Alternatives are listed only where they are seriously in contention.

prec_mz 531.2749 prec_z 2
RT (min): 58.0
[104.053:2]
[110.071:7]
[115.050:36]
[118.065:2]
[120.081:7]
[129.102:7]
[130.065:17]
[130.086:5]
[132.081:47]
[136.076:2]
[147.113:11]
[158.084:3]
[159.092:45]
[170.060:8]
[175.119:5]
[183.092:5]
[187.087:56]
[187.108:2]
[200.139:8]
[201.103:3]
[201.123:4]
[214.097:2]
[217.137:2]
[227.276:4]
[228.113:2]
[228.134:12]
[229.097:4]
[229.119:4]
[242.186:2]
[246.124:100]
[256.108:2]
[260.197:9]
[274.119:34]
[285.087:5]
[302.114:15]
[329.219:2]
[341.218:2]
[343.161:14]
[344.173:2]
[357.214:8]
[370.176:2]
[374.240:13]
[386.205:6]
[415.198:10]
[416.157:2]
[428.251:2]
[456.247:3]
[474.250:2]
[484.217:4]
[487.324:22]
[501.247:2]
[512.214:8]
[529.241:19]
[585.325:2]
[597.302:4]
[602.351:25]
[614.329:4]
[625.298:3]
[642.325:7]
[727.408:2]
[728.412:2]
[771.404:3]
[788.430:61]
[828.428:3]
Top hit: SWWDLNIK
Estimated probability: 0.99
Chemical formula: C51H72N12O13
Intensity explained: 62%
Bonds covered: 6 of 7
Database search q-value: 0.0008
Measured neutral mass: 1060.535 Da
Peaks accounted for: 147.113 -> y(1) | 260.197 -> y(2) | 374.240 -> y(3) | 487.324 -> y(4) | 602.351 -> y(5) | 788.430 -> y(6) | 274.119 -> b(2) | 129.102 -> y(1)-18 | 130.086 -> y(1)-17 | 242.186 -> y(2)-18 | 357.214 -> y(3)-17 | 585.325 -> y(5)-17 | 771.404 -> y(6)-17 | 386.205 -> y(6)-17^2 | 256.108 -> b(2)-18 | 246.124 -> a(2) | 200.139 -> LN-28 internal | 201.123 -> DL-28 internal | 228.134 -> LN internal | 229.119 -> DL internal | 302.114 -> WD internal | 341.218 -> LNI internal | 343.161 -> DLN internal | 415.198 -> WDL internal | 456.247 -> DLNI internal | 529.241 -> WDLN internal | 159.092 -> W immonium

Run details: Enzymatic digestion was performed using trypsin. The fragmentation method was HCD.